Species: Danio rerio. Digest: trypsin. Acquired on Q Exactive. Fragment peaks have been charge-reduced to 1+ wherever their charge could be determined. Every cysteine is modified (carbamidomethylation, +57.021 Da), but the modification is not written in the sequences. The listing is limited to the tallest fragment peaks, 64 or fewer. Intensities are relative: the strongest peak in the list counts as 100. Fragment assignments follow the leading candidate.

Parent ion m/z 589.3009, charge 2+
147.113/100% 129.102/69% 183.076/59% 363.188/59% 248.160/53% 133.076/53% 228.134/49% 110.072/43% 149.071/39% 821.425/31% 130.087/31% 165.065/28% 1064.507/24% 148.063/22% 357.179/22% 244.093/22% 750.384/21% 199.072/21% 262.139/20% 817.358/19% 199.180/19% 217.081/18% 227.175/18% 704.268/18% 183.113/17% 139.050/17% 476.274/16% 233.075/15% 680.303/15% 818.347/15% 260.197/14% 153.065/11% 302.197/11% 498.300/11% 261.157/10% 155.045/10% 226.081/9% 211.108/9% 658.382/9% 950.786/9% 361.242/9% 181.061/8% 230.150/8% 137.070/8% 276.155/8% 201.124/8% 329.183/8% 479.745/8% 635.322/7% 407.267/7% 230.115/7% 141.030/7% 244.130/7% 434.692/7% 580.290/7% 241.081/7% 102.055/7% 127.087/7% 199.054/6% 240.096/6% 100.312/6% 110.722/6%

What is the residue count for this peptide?
10 residues long.

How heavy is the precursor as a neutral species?
From (m/z − 1.00728) × 2 we get 1176.587 Da.

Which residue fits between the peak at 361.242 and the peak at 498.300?
The gap is 137.058, which matches histidine (H), residue mass 137.059.

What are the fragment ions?
y1 +K 147.113
y2 +T 248.160
y3 +I 361.242
y4 +H 498.300
y6 +HD 750.384
y7 +A 821.425
y9 +NE 1064.507
b2 +IN 228.134
b3 +E 357.179
b6 +AHD 680.303
b7 +H 817.358
y1-H2O 129.102
y1-NH3 130.087
y2-H2O 230.150
b2-NH3 211.108
a3 329.183
parent-H2O^2 580.290
immonium E 102.055
immonium H 110.072

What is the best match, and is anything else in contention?
INEAHDHITK 0.99

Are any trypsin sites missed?
None.